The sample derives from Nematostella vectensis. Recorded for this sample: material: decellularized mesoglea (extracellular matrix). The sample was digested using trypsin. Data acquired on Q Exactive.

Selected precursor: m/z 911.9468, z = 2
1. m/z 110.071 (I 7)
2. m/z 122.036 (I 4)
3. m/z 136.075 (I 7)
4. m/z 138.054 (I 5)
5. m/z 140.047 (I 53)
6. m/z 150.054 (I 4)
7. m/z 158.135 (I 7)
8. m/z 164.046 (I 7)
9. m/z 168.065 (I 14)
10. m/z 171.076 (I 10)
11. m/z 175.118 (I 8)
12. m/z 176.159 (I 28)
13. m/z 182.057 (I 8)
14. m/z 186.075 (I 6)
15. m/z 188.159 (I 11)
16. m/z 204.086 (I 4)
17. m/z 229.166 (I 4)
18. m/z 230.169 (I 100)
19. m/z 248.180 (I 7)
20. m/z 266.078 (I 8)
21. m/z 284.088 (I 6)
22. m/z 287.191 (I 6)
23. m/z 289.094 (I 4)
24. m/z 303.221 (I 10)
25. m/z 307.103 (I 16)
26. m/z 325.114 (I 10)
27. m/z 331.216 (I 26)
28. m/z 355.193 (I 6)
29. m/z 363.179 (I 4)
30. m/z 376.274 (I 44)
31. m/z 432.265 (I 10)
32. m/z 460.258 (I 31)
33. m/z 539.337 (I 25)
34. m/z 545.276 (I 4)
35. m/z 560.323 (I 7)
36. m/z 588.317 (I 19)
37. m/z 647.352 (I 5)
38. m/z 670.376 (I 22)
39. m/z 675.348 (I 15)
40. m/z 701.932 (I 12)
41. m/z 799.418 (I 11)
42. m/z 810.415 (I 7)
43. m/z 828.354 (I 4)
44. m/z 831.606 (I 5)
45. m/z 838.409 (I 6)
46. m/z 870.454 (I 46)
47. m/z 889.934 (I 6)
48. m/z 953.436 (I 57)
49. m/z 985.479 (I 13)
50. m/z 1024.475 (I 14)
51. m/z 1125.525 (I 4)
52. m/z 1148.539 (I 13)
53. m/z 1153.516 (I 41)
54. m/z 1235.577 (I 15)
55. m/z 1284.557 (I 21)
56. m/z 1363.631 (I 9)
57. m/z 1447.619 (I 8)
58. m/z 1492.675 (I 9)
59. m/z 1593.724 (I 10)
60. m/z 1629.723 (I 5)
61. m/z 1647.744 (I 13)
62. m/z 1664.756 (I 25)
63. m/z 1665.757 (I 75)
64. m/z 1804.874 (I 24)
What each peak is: y(1) at 376.274 | y(2) at 539.337 | y(3) at 670.376 | y(4) at 799.418 | y(5) at 870.454 | y(6) at 985.479 | y(7) at 1148.539 | y(8) at 1235.577 | y(9) at 1363.631 | y(10) at 1492.675 | b(1) at 331.216 | b(2) at 460.258 | b(3) at 588.317 | b(4) at 675.348 | b(5) at 838.409 | b(6) at 953.436 | b(7) at 1024.475 | b(8) at 1153.516 | b(9) at 1284.557 | b(10) at 1447.619 | a(1) at 303.221 | a(2) at 432.265 | a(3) at 560.323 | a(4) at 647.352 | a(5) at 810.415 | a(8) at 1125.525 | immonium Y at 136.075 | intact tag at 230.169
Suggested sequence: (tmt)-TEQSYDAEMYK(tmt)
Match confidence: confident, 99%
Other possibilities: nothing close
Mods: a TMT 6/10/11-plex tag on the N-terminus and a TMT 6/10/11-plex tag on K11
Theoretical neutral mass: 1821.8861 Da
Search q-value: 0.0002
Protein match: Peptidase S1 domain-containing protein (NEMVEDRAFT_v1g164017, A7RXZ9)
Residues: 53-63
Organism: Nematostella vectensis
Measured neutral mass: 1821.879 Da